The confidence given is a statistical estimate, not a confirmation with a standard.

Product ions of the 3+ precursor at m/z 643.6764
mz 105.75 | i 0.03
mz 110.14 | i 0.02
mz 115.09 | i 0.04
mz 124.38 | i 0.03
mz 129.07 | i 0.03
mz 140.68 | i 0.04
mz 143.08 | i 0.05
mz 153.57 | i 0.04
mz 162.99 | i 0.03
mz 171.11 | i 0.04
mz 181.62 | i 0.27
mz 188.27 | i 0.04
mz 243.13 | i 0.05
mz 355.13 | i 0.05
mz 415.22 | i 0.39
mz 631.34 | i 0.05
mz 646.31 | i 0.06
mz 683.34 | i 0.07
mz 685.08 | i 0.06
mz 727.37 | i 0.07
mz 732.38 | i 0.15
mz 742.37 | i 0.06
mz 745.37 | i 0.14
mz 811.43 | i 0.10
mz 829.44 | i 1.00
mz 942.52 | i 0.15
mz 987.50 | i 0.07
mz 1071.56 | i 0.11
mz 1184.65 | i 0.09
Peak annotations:
631.34: y5
732.38: y6 +T
829.44: y7 +P
415.22: y7++
942.52: y8 +L
1071.56: y9 +E
1184.65: y10 +I
143.08: b2 +AA
646.31: b7
745.37: b8 +V
987.50: b10 +IE
811.43: y7-H2O
727.37: b8-H2O
115.09: a2
243.13: internal-IE
683.34: internal-PTQDQL
First choice: AALSTSDVIELPTQDQLK (fairly confident, 90%)
Elemental formula: C83H141N21O31
Calculated monoisotopic mass: 1928.0102 Da
Bond coverage: 8 of 17
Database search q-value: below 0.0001
Measured neutral mass: 1928.007 Da
Residues the ladder does not order: L3-D7, Q14-K18

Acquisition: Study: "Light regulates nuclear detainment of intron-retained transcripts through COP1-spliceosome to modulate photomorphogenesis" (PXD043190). The sample material stems from Arabidopsis thaliana. Conditions of this sample: genotype: DCS1 overexpression (YFP tag); treatment: immunoprecipitation bait DCS1 (YFP tag). The digestion used trypsin. The instrument in this experiment was Orbitrap Fusion; ions were fragmented by HCD.